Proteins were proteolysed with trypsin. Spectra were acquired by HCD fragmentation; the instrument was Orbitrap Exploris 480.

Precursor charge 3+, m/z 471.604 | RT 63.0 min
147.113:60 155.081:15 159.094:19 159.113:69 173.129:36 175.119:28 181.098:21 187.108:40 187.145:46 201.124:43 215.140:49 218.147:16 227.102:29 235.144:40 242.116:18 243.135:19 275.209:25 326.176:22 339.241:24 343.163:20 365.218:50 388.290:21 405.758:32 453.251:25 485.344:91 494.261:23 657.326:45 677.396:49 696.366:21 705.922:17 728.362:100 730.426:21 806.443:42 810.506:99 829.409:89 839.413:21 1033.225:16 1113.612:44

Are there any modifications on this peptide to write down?
No, nothing to report.

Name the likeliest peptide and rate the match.
  ISVSDTPEVPIKK [0.99]

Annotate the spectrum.
147.11 -> y1 +K, 275.21 -> y2 +K, 388.29 -> y3 +I, 485.34 -> y4 +P, 810.51 -> y7 +PEV, 405.76 -> y7²⁺, 1113.61 -> y10 +SDT, 201.12 -> b2 +IS, 829.41 -> b8, 173.13 -> a2, 339.24 -> internal-PIK